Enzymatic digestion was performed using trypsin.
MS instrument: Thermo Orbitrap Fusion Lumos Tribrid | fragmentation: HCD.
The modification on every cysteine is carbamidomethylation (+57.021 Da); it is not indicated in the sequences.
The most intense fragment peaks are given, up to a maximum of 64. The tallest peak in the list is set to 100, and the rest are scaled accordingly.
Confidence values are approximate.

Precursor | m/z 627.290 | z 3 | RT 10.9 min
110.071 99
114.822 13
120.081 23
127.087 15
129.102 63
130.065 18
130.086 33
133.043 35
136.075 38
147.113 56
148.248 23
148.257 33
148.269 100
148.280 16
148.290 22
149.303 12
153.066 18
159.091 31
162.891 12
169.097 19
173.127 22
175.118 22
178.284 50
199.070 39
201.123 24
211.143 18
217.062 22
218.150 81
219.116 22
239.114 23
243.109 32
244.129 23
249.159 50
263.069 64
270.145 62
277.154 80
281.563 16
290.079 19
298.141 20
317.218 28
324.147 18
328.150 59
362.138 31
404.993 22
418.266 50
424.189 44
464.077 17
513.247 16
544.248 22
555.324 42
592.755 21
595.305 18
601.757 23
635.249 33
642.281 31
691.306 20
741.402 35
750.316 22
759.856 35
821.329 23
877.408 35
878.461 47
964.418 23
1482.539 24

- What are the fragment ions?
  H immonium 110.071, y1-H2O 129.102, y1-NH3 130.086, C(cam) immonium 133.043, y1 147.113, W immonium 159.091, b2-CH4SO 199.070, y2-NH3 201.123, y2 218.150, b2 263.069, b3-CH4SO 298.141, y3 317.218, b3 362.138, y4 418.266, y5 555.324, y6 741.402, y7 878.461

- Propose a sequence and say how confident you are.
  M[Oxidation]DVCETHLHWHTVAK
ID confidence: very high, 99%

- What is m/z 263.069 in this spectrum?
  For m/z 263.069, the assignment is b2: the first 2 residues (MD), charge 1+.

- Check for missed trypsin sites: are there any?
  It has none.

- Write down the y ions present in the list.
  y1, y2, y3, y4, y5, y6 and y7.